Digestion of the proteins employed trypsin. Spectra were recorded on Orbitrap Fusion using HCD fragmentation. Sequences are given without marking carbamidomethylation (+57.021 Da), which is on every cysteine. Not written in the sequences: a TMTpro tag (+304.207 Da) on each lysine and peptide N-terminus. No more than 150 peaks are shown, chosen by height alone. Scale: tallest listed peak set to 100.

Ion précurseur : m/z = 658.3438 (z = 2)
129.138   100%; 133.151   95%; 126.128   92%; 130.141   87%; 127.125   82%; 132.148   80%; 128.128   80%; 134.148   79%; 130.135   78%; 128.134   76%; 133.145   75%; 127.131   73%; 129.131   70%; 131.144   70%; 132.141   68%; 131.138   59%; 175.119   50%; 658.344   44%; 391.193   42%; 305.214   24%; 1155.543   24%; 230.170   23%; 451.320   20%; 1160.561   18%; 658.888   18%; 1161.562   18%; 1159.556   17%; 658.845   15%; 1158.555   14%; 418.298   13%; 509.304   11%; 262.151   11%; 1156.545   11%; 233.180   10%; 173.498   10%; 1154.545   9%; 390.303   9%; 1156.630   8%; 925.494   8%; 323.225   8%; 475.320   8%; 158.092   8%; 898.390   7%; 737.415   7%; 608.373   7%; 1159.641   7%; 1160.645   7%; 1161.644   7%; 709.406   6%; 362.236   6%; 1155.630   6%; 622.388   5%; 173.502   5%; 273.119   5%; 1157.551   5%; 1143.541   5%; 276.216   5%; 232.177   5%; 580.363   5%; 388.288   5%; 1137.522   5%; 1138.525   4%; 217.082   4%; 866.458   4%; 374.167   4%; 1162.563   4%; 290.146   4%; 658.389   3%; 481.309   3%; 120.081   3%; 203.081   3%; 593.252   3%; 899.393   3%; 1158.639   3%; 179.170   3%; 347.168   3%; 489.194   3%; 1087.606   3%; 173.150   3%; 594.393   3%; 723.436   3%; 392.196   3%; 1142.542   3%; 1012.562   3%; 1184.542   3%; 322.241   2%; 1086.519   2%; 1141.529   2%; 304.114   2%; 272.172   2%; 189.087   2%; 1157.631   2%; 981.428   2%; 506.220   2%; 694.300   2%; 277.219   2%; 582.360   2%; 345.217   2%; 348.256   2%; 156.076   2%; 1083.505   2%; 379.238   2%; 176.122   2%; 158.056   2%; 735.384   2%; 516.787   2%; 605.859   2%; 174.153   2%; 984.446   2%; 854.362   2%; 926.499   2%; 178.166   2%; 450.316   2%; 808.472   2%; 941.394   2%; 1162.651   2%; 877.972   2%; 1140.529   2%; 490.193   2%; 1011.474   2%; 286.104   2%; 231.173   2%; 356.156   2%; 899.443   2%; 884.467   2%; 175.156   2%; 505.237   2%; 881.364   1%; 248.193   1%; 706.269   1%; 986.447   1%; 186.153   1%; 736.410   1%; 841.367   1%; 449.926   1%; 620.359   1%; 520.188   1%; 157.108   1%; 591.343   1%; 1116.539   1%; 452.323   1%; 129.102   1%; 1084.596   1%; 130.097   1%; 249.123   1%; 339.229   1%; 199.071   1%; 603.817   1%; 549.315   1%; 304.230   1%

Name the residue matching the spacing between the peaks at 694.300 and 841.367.
Gap 147.067: phenylalanine (F), residue mass 147.068.

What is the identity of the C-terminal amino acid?
Residue: arginine (R).

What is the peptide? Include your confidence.
LGFTSDTDR
P(correct): 99%

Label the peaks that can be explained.
imm F: 120.081
reporter: 126.128
reporter: 127.125
reporter: 127.131
reporter: 128.128
reporter: 128.134
reporter: 129.131
reporter: 129.138
reporter: 130.135
reporter: 130.141
reporter: 131.138
reporter: 131.144
reporter: 132.141
reporter: 132.148
reporter: 133.145
reporter: 133.151
reporter: 134.148
y1-H2O+: 157.108
y1-NH3+: 158.092
y1+: 175.119
y1+ iso1: 176.122
y2-NH3+: 273.119
int. TSD-H2O: 286.104
y2+: 290.146
int. TSD: 304.114
cleaved tag: 305.214
y3-NH3+: 374.167
a1+: 390.303
y3+: 391.193
y3+ iso1: 392.196
b1+: 418.298
b2+: 475.320
y4-NH3+: 489.194
y4-NH3+ iso1: 490.193
y4+: 506.220
y5+: 593.252
a3+: 594.393
b3+: 622.388
precursor++: 658.344
precursor++ iso1: 658.845
y6+: 694.300
b4+: 723.436
y7+: 841.367
y8-NH3+: 881.364
y8+: 898.390
y8+ iso1: 899.393
b6+: 925.494
b6+ iso1: 926.499